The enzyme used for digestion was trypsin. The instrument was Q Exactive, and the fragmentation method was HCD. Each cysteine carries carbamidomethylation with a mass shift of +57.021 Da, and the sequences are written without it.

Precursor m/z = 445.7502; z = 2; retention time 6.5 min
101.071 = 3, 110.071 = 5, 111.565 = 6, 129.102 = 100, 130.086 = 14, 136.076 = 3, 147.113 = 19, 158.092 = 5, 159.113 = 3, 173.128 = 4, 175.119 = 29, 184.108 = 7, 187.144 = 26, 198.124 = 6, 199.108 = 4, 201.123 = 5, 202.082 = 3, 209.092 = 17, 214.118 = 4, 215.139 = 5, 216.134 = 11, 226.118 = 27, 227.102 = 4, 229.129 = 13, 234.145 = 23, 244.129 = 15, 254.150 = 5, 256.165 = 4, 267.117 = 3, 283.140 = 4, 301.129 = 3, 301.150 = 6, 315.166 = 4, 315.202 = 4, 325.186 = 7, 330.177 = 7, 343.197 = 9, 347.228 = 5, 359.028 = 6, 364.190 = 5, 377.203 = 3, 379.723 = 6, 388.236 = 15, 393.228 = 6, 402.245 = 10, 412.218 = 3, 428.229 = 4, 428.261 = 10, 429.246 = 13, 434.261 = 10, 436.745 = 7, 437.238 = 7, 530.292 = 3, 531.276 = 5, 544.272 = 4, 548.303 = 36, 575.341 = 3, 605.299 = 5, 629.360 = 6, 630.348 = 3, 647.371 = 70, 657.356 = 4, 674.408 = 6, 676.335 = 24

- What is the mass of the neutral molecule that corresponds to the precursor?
  The calculation (m/z − 1.00728) × 2 returns 889.486 Da.

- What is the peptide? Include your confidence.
  1. DKVNSLSK - confident, 99%

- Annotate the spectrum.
  y1-H2O (129.102) | y6 (647.371) | y5 (548.303) | b2-H2O (226.118) | y2 (234.145) | y1 (147.113) | b2 (244.129) | y7^2 (388.236) | y1-NH3 (130.086) | internal KVNS (429.246) | a2 (216.134) | y4 (434.261) | b3 (343.197) | b3-H2O (325.186) | precursor-NH3^2 (437.238) | precursor-H2O^2 (436.745) | internal VNS (301.150) | y6-H2O (629.360) | y7-NH3^2 (379.723) | internal SL (201.123) | y5-NH3 (531.276) | y3 (347.228) | b6 (657.356) | internal VNS-H2O (283.140) | b2-NH3 (227.102) | internal NSL (315.166) | a3 (315.202) | b5 (544.272) | internal VN (214.118) | internal SL-CO (173.128) | internal NS (202.082) | y5-H2O (530.292) | y6-NH3 (630.348)